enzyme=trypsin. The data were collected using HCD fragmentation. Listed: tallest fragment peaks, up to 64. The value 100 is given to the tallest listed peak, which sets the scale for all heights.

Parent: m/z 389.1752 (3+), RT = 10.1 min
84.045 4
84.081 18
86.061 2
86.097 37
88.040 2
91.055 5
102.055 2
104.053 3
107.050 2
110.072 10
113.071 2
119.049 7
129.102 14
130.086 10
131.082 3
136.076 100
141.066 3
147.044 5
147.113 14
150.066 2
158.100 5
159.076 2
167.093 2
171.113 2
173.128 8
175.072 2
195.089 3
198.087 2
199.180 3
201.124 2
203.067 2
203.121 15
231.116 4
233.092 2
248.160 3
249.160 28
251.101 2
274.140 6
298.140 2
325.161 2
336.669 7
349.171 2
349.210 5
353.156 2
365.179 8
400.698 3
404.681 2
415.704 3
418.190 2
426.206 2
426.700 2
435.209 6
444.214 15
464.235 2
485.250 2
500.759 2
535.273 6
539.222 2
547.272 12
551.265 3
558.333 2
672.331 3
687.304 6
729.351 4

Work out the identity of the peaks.
147.113 = y1 +K, 485.250 = y4 +HNS, 687.304 = y6 +SD, 400.698 = y7²⁺ +L, 444.214 = y8²⁺ +S, 129.102 = y1-H2O, 130.086 = y1-NH3, 435.209 = y8-H2O²⁺, 251.101 = a2, 173.128 = internal-SL-CO, 175.072 = internal-DS-CO, 201.124 = internal-SL, 203.067 = internal-DS, 84.081 = Imm-K-NH3, 86.097 = Imm-L/I, 88.040 = Imm-D, 110.072 = Imm-H, 136.076 = Imm-Y

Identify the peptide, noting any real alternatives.
YDSLSDHNSK (almost certain, 98%)
Looks chimeric with: YIGTGHADTTK (3+), giving 248.160 = y2, 349.210 = y3, 464.235 = y4, 535.273 = y5, 672.331 = y6, 729.351 = y7